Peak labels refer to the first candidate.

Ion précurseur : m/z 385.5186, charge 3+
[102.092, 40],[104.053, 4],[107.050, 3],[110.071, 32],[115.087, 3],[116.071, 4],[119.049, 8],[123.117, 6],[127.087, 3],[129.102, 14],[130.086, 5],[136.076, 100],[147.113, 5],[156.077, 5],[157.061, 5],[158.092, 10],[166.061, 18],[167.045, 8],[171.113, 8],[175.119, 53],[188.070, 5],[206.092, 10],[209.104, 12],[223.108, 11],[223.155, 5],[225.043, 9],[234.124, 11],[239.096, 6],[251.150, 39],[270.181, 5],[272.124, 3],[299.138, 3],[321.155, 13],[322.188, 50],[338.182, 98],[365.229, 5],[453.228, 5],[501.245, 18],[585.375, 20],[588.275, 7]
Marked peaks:
  104.053 imm. M
  110.071 imm. H
  136.076 imm. Y
  158.092 y_1-NH3
  175.119 y_1
  209.104 internal HA
  223.155 a_2
  251.150 b_2
  321.155 y_2-NH3
  322.188 b_3
  338.182 y_2
  453.228 b_4
  501.245 y_3
  588.275 y_4
Call: IHAMNSYYR (prob. 99%)
Elemental formula: C51H75N15O14S; Monoisotopic mass: 1153.5339 Da; Error: +0.1 ppm; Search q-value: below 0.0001

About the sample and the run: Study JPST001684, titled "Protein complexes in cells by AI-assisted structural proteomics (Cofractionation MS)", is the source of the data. Sample origin: Bacillus subtilis subsp. subtilis str. 168. Recorded for this sample: strain: 168. The digesting enzyme was trypsin. Acquisition instrument: Q Exactive.